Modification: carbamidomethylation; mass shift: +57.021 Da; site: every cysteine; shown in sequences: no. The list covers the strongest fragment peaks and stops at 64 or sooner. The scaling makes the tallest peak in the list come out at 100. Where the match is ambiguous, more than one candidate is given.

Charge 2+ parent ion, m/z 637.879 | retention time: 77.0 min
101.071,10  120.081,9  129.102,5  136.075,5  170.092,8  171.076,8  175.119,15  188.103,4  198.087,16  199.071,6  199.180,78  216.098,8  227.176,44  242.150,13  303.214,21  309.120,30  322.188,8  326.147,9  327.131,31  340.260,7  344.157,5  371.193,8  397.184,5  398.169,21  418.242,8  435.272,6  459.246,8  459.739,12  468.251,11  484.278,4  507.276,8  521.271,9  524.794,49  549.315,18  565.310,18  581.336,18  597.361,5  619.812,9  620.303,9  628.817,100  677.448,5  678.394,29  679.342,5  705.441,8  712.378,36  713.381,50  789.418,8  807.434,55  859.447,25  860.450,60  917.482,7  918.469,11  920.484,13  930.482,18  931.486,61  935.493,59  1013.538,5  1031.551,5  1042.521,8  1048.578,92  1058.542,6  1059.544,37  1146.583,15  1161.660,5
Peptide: IILQELFDRK
Confidence: 0.99
Chemical formula: C59H99N15O16; Theoretical neutral mass: 1273.7394 Da; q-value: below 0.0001; Taxon: Pisum sativum; Order not shown by the fragments: R9-K10
Assigned peaks: 101.071 = Q immonium, 120.081 = F immonium, 129.102 = y1-H2O, 199.180 = a2, 227.176 = b2, 242.150 = int. LQ, 303.214 = y2, 340.260 = b3, 371.193 = int. LQE, 418.242 = y3, 459.246 = y7-H2O(2+), 459.739 = y7-NH3(2+), 468.251 = y7(2+), 484.278 = int. ILQE, 524.794 = y8(2+), 565.310 = y4, 581.336 = y9(2+), 597.361 = b5, 678.394 = y5, 807.434 = y6, 917.482 = y7-H2O, 918.469 = y7-NH3, 935.493 = y7, 1031.551 = y8-NH3, 1048.578 = y8, 1161.660 = y9
Apparently also in the isolation window: QSQAFYNLFR (2+), giving 175.119 = y1, 216.098 = b2, 322.188 = y2, 344.157 = b3, 435.272 = y3, 549.315 = y4, 712.378 = y5, 859.447 = y6, 930.482 = y7, 1058.542 = y8

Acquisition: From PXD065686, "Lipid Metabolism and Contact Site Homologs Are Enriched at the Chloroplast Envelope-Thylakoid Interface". The sample was sourced from Lathyrus oleraceus. The sample: material: chloroplast membrane fraction; extract: sucrose gradient membrane fraction, in-gel tryptic digest. The sample was digested using trypsin. The mass spectrometer was Orbitrap Eclipse.